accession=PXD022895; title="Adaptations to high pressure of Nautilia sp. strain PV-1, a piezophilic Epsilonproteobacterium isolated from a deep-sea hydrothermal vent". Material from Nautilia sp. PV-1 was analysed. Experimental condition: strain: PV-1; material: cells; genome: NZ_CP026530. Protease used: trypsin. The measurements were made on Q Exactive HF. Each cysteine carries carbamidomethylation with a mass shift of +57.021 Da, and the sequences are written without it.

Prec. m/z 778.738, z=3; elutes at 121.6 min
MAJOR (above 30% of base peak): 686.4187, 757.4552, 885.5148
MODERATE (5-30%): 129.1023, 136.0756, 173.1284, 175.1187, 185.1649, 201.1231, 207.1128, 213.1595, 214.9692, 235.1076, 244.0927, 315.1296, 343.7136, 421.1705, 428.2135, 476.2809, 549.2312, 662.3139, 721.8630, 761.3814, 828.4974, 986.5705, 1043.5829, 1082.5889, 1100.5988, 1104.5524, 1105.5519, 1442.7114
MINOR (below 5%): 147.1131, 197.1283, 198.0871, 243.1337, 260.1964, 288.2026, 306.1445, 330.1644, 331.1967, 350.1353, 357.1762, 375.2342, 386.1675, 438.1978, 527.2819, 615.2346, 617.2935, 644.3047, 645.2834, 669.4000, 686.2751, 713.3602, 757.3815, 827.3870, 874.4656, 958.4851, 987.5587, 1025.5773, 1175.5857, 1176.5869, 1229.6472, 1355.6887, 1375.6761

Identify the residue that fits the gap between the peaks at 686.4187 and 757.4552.
The spacing comes out at 71.0365. That corresponds to alanine (A), residue mass 71.0371.

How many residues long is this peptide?
The peptide is 24 residues long.

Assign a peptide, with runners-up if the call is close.
AYADQIVISGSEGGTGAAPITSIR [very high]

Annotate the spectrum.
686.4187	y6+
885.5148	y9+
757.4552	y7+
207.1128	a2+
173.1284	int IS-CO
136.0756	imm Y
235.1076	b2+
828.4974	y8+
1100.5988	y12+
761.3814	b7+
476.2809	y4+
662.3139	b6+
343.7136	y6++
201.1231	int IS
1043.5829	y11+
315.1296	int ADQ
1082.5889	y12-H2O+
1105.5519	b11+
175.1187	y1+
549.2312	b5+
428.2135	int ADQI
213.1595	int IV
185.1649	int IV-CO
721.8630	y16-H2O++
244.0927	int DQ
421.1705	b4+
1442.7114	y16-H2O+
986.5705	y10+
375.2342	y3+
1355.6887	y15-H2O+
306.1445	b3+
1229.6472	y13+
874.4656	b8+
644.3047	b6-H2O+
357.1762	int DQI
350.1353	int YAD
288.2026	y2+
645.2834	b6-NH3+
1025.5773	y11-H2O+

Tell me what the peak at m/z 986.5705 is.
m/z 986.5705 is assigned as y10+, that is, the last 10 residues (TGAAPITSIR), charge 1+.

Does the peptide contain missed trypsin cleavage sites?
No site was missed.

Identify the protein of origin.
glutamate synthase (NADPH) (NAMH_1569, B9L6G9, Nautilia profundicola), residues 1011 to 1034.